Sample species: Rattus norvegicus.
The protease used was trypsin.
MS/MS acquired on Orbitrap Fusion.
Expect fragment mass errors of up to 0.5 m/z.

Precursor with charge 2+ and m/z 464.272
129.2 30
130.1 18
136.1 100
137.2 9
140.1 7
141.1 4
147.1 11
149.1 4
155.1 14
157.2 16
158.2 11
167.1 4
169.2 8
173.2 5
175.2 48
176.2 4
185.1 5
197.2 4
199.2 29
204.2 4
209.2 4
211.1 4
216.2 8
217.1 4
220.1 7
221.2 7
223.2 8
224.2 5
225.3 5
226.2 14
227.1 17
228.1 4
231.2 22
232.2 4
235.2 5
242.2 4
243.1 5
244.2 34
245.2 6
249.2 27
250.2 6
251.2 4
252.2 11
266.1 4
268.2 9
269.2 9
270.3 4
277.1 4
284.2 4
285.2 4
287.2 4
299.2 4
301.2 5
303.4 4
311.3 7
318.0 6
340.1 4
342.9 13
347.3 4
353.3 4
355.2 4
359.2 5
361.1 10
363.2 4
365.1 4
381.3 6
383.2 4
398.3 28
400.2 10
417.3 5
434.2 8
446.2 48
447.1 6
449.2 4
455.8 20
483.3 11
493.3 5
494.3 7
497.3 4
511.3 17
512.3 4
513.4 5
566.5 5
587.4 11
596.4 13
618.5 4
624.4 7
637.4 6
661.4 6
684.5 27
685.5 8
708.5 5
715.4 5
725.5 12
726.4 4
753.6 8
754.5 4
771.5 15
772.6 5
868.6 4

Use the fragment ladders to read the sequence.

Given a precursor m/z of 464.272 and a charge of 2+, the neutral mass equals 926.529 Da.

y series | from C-terminus | start H2O + H+ (19.018):
y1 175.2: +156.2 = R
y3 417.3: +242.1 = a gap that fits E + L/I, or K/Q + N (order open)
y5 587.4: +170.1 = a gap that fits A + V, or G + L/I (order open)
y6 684.5: +97.1 = P
y7 771.5: +87.0 = S
Difference between MH+ and the last y ion: 156.0 = R

Beginning at a proton (1.007), read the b ions from the N-terminus:
b2 244.2: +243.2 = a gap that fits D + K/Q, or E + N, or G + W, or R + S (order open)
b4 398.3: +154.1 = a gap that fits G + P (order open)
b5 511.3: +113.0 = L/I
b6 624.4: +113.1 = L/I
b7 753.6: +129.2 = E
Gap between the last b ion and the whole peptide (MH+, less water): 155.9 = R

From b 398.3, y 587.4 and the neutral mass: 57.2 = G

Matched to RSPGLLER, 926.530 Da calc. Note that the steps do not separate L from I.

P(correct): 0.99
Marked peaks: 129.2 = a1+; 157.2 = y1-H2O+; 175.2 = y1+; 216.2 = a2+; 226.2 = b2-H2O+; 227.1 = b2-NH3+; 244.2 = b2+; 287.2 = y2-NH3+; 342.9 = y6++; 381.3 = b4-NH3+; 398.3 = b4+; 400.2 = y3-NH3+; 417.3 = y3+; 493.3 = b5-H2O+; 494.3 = b5-NH3+; 511.3 = b5+; 587.4 = y5+; 596.4 = a6+; 624.4 = b6+; 684.5 = y6+; 685.5 = y6+ iso1; 725.5 = a7+; 753.6 = b7+; 771.5 = y7+; 772.6 = y7+ iso1